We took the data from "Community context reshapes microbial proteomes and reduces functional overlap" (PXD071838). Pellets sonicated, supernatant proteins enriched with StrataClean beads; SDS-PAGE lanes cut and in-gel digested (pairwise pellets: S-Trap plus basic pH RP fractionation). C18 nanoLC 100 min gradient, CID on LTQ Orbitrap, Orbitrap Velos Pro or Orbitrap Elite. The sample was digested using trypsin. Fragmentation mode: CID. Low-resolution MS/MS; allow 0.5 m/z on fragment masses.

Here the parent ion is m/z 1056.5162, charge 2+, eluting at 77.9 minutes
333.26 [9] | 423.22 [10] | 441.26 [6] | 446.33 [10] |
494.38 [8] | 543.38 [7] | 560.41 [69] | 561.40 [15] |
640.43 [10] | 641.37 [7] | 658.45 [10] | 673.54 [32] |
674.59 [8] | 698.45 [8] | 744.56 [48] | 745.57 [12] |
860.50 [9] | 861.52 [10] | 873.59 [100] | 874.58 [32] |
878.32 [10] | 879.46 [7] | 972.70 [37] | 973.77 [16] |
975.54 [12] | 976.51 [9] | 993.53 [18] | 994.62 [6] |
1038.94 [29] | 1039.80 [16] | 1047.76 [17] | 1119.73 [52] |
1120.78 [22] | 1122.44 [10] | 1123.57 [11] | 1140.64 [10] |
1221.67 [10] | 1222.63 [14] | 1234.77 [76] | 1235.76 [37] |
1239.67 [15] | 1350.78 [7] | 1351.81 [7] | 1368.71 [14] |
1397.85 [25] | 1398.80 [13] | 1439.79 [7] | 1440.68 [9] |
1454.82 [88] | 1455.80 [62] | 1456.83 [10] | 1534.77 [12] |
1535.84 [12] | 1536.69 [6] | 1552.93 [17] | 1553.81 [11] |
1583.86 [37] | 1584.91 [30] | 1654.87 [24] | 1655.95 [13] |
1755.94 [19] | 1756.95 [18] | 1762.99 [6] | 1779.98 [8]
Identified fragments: y3 333.26; b4-NH3 441.26; y4 446.33; y5-NH3 543.38; y5 560.41; y5 13C 561.40; b6-H2O 640.43; b6 658.45; y6 673.54; y6 13C 674.59; b7-NH3 698.45; y7 744.56; y7 13C 745.57; b8-H2O 860.50; b8-NH3 861.52; y8 873.59; y8 13C 874.58; y9 972.70; y9 13C 973.77; b9-H2O 975.54; b9 993.53; b9 13C 994.62; precursor-H2O++ 1047.76; y10 1119.73; y10 13C 1120.78; b10-NH3 1123.57; b10 1140.64; b11-H2O 1221.67; b11-NH3 1222.63; y11 1234.77; y11 13C 1235.76; b11 1239.67; b12-H2O 1350.78; b12-NH3 1351.81; b12 1368.71; y12 1397.85; y12 13C 1398.80; b13 1439.79; y13 1454.82; y13 13C 1455.80; b14-H2O 1534.77; b14 1552.93; b14 13C 1553.81; y14 1583.86; y14 13C 1584.91; y15 1654.87; y15 13C 1655.95; y16 1755.94; y16 13C 1756.95; b16-NH3 1762.99; b16 1779.98
What it could be:
- QDITAEGYDFVEAINLTGR	99%
Mods: none; Theoretical neutral mass: 2111.0171 Da; Bonds covered: 14 of 18